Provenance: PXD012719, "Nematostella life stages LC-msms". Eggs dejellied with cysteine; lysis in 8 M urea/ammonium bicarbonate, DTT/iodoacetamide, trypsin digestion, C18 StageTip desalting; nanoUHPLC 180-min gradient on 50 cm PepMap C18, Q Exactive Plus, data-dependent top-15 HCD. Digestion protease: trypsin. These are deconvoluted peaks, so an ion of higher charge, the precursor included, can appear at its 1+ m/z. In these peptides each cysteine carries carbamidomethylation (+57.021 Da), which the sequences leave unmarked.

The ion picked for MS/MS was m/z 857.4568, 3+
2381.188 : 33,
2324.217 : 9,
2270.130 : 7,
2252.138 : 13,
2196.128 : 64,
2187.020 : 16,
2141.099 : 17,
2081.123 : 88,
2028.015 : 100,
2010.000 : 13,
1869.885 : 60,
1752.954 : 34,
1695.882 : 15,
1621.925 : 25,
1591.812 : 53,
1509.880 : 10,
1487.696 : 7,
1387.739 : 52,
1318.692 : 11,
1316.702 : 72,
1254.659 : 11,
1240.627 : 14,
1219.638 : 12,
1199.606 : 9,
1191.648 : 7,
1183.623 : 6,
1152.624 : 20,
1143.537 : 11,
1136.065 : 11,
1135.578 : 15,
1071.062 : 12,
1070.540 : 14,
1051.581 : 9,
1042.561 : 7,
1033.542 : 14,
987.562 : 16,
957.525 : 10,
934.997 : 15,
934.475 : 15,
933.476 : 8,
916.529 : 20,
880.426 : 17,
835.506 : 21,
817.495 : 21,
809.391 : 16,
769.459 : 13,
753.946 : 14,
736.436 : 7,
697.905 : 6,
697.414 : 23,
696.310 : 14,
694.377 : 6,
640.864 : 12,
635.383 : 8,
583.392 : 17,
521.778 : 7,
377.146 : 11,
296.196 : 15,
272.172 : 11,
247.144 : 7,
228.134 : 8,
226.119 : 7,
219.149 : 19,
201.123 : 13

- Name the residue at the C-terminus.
  Arginine (R)

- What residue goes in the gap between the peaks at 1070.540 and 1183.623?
  The spacing of 113.083 matches leucine or isoleucine (L/I), whose residue mass is 113.084.

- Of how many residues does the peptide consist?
  Number of residues: 23.

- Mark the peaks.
  272.172 (y2) | 583.392 (y5) | 769.459 (y7) | 916.529 (y8) | 987.562 (y9) | 1219.638 (y11) | 1316.702 (y12) | 1387.739 (y13) | 694.377 (y13++) | 2196.128 (y20) | 2324.217 (y21) | 247.144 (b2) | 933.476 (b8) | 1070.540 (b9) | 1183.623 (b10) | 1254.659 (b11) | 228.134 (b4-NH3++) | 219.149 (a2) | 296.196 (int(VVP)) | 696.310 (int(PAFDQH))

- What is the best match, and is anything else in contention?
  FVKPAFDQHIAPTMAFADIVVPR
Conf.: high, 99%
Other contenders: none close

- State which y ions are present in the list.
  y2, y5, y7, y8, y9, y11, y12, y13, y20 and y21.

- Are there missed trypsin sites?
  Missed cleavages: none.

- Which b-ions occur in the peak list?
  b2, b8, b9, b10 and b11.